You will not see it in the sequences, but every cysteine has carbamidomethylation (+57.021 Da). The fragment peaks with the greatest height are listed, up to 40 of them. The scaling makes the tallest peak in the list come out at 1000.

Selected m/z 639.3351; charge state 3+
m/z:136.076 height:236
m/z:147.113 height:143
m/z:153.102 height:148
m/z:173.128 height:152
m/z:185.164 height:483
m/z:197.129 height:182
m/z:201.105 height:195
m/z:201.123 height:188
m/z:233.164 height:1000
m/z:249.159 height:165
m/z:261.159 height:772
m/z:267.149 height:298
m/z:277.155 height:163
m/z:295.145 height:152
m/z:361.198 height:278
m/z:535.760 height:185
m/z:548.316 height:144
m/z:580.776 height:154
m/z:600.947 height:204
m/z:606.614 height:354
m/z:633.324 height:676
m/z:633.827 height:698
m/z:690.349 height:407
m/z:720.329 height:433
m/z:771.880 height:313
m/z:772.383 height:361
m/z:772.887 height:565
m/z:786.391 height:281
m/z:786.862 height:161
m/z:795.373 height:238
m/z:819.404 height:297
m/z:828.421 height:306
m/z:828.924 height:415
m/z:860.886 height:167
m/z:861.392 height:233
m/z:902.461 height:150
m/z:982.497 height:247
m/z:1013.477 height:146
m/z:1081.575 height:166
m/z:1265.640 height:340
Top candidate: LFIYNPSSGEFLGRTSK (90%)
Elemental formula: C88H134N22O26
Calculated monoisotopic mass: 1914.9840 Da
Backbone bonds with an ion: 6 of 16
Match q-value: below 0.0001
Source protein: Sodium/potassium-transporting ATPase subunit beta-3 (Atp1b3, P97370)
Protein's organism: Mus musculus
Precursor neutral mass: 1914.983 Da
Annotation:
y1	147.113
y5	548.316
y12	1265.640
y12++	633.324
y13++	690.349
y14++	771.880
y15++	828.421
b2	261.159
a2	233.164
imm Y	136.076
y12++ M+1	633.827
y14++ M+1	772.383
y14++ M+2	772.887
y15++ M+1	828.924

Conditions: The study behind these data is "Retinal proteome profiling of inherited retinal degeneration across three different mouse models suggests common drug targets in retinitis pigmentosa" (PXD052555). Sample organism: Mus musculus. Frozen retinas ground in liquid nitrogen, lysed in SDC buffer, reduced with TCEP, alkylated with chloroacetamide, digested with Lys-C and trypsin, desalted on C18; label-free DDA LC-MS/MS on Q Exactive, MaxQuant/MaxLFQ quantification. The sample: material: retina; genotype: Pde6b rd10 homozygous; health: retinitis pigmentosa model; time: postnatal day 38; setting: dark rearing to postnatal day 28, then cyclic light rearing for 9 days; sex: female. Cleaved with trypsin. Fragmentation: HCD; instrument: Q Exactive.